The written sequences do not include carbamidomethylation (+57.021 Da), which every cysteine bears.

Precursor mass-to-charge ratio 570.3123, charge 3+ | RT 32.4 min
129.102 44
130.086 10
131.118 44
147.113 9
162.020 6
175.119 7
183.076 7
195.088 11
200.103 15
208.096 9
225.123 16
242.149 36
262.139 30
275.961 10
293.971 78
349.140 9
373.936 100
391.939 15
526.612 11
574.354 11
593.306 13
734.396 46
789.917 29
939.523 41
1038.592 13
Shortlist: {"LQAQETVHEVALKDK": "90%"}
Mods: none
Precursor mass error: -0.3 ppm
Backbone bonds with an ion: 6 of 14
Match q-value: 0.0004
From protein: Kinesin heavy chain isoform 5A (KIF5A, Q12840)
Location: 671-685
Species: Homo sapiens
Neutral mass: 1707.915 Da
Order taken from the database: L1-Q2, A3-T6, H8-V10, A11-K13
Marked peaks:
147.113  y(1)
262.139  y(2)
574.354  y(5)
939.523  y(8)
1038.592  y(9)
734.396  y(13)^2
242.149  b(2)
129.102  y(1)-H2O
130.086  y(1)-NH3
225.123  b(2)-NH3

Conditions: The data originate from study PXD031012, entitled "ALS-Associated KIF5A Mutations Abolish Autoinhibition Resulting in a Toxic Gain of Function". Sample from Homo sapiens. Experimental condition: strain: SK-N-AS; material: cell lysate; treatment: anti-V5 immunoprecipitation; time: 24 h after transfection; extract: V5 immunoprecipitate eluate; method: nanoLC C18, positive mode, DDA, Q Exactive. Cleaved with trypsin.